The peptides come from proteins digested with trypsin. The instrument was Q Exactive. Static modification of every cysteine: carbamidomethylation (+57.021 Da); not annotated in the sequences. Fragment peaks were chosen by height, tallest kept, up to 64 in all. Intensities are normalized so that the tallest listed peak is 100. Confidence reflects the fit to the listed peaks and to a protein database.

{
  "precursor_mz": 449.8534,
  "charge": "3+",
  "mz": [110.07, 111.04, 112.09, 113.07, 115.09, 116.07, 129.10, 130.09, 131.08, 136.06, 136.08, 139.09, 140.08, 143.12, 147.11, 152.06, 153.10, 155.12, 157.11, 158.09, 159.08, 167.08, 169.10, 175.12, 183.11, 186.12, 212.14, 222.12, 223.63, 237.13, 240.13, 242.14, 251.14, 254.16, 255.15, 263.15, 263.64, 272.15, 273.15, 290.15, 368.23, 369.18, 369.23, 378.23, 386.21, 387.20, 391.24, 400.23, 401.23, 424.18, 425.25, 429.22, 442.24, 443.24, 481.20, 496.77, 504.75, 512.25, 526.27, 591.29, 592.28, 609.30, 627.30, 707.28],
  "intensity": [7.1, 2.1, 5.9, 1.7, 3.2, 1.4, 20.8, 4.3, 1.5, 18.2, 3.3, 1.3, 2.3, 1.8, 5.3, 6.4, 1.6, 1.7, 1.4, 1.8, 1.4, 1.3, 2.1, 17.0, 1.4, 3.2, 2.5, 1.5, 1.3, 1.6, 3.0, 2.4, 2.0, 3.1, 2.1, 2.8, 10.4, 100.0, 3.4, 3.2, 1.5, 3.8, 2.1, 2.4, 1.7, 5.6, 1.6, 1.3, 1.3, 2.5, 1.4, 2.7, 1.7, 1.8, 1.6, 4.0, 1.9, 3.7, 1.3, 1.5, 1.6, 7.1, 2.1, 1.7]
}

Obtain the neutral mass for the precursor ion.
1346.538 Da, found by subtracting 1.00728 from the m/z and multiplying the difference by 3.

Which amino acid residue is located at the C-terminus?
Arginine, written R.

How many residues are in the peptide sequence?
It contains 11 residues.

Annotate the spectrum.
112.09 = imm. R-NH3 | 157.11 = y1-H2O | 158.09 = y1-NH3 | 169.10 = b2-NH3 | 175.12 = y1 | 186.12 = b2 | 223.63 = y3++ | 254.16 = int(PR) | 255.15 = b3-H3PO4 | 263.15 = y4-H2O++ | 263.64 = y4-NH3++ | 272.15 = y4++ | 290.15 = y2 | 368.23 = b4-H3PO4 | 425.25 = b5-H3PO4 | 429.22 = y3-NH3 | 526.27 = y4-NH3 | 707.28 = b7-H3PO4

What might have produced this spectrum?
KGS[+79.9663]IGS[+79.9663]DPRDR (99%)

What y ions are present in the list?
y1, y2, y3 and y4.

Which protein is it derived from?
Methylenetetrahydrofolate reductase 2 (NCU09545, Q7S2B6), residues 353 to 363.

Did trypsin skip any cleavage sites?
2 (after K1 and R9).